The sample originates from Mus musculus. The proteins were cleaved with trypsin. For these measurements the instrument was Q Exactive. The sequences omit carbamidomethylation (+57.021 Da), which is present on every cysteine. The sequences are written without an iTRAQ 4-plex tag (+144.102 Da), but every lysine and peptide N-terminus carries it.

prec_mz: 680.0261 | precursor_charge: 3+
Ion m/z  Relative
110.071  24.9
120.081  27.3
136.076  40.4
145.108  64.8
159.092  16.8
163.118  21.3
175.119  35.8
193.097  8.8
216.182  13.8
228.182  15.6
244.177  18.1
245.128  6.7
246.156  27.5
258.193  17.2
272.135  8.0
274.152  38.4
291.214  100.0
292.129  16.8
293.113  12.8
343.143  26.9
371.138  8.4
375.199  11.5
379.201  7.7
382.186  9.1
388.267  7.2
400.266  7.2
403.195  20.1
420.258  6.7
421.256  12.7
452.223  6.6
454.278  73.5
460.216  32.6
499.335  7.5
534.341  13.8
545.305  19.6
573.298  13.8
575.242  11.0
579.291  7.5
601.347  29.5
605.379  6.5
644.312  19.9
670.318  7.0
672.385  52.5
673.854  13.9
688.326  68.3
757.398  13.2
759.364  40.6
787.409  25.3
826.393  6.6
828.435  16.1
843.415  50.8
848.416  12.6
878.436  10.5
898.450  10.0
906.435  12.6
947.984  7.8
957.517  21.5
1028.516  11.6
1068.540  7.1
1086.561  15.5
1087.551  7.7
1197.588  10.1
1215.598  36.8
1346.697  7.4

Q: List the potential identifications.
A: {"VVGYEGSSKPFFYNR": "high, 99%"}

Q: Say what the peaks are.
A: 120.081 (imm(F)); 136.076 (imm(Y)); 145.108 (cleaved tag); 175.119 (y1+); 216.182 (a1+); 244.177 (b1+); 272.135 (y2-NH3+); 400.266 (b3+); 452.223 (y3+); 673.854 (y10++); 826.393 (y6-NH3+); 843.415 (y6+); 848.416 (y13++); 1346.697 (y10+)

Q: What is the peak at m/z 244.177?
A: The peak at m/z 244.177 belongs to b1+, i.e. the first residue (V), charge 1+.

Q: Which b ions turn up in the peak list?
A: b1 and b3.